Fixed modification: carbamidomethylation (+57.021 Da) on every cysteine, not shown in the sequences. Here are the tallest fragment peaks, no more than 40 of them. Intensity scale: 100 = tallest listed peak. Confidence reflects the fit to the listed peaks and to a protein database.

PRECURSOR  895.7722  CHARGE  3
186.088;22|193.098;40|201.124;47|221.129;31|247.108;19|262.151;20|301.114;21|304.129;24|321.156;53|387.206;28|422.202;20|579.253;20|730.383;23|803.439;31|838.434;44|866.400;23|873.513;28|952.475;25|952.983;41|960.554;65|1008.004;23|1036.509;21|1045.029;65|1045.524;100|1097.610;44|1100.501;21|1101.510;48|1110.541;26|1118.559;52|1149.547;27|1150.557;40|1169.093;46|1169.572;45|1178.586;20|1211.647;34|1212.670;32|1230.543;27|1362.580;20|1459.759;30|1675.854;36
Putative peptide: GAGYTFGQDISETFNHSNGLTLISR (prob. 99%)
PTMs: none; Elemental formula: C117H177N33O40; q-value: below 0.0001
Peak labels: 186.088 -> b3 | 201.124 -> internal IS | 262.151 -> y2 | 301.114 -> internal GQD | 579.253 -> b6-H2O | 730.383 -> y13(2+) | 838.434 -> y15(2+) | 873.513 -> y8 | 952.475 -> y17(2+) | 952.983 -> y17(2+) M+1 | 960.554 -> y9 | 1008.004 -> y18-NH3(2+) | 1036.509 -> y19-NH3(2+) | 1045.029 -> y19(2+) | 1045.524 -> y19(2+) M+1 | 1097.610 -> y10 | 1118.559 -> y20(2+) | 1169.093 -> y21(2+) | 1211.647 -> y11 | 1459.759 -> y13 | 1675.854 -> y15

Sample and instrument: The peptides come from proteins digested with trypsin. Ions fragmented via HCD.